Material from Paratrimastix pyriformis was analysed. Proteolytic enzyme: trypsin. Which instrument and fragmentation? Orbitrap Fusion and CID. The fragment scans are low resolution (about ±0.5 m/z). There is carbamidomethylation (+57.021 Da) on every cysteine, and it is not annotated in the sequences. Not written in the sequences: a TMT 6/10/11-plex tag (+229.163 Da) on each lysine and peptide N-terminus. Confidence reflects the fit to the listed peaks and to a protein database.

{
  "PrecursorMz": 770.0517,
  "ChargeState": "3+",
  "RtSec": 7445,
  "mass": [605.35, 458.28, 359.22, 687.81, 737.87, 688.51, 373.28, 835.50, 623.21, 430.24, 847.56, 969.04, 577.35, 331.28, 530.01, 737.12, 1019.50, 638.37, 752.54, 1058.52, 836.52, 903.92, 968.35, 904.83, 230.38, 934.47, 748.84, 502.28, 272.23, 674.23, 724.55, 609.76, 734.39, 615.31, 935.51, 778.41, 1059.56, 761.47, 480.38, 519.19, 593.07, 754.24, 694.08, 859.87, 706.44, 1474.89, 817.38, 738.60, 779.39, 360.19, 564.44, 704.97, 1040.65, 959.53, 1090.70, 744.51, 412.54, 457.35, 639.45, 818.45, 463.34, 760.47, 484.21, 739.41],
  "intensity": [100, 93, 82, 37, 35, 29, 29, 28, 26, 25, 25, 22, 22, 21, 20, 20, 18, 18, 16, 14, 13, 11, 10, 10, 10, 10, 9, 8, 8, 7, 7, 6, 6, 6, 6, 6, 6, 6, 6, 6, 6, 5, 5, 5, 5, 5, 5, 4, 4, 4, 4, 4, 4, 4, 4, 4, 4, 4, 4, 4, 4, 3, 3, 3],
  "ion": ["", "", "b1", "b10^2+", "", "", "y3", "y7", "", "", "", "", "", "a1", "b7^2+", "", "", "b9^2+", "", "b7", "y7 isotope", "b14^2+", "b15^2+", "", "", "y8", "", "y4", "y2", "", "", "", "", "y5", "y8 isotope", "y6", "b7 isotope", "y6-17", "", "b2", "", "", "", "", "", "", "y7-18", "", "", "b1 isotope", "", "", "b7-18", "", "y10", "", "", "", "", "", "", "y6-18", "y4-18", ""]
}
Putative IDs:
- ECPPM[Oxidation]VVCGVVGYIETPR 0.99
PTMs: oxidation on M5
Molecular formula: C97[13C]4H163N24[15N]O30S3
Backbone bonds with an ion: 12 of 17
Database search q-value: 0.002
Organism: Paratrimastix pyriformis
Residues whose order the peaks leave open: P3-V7, P17-R18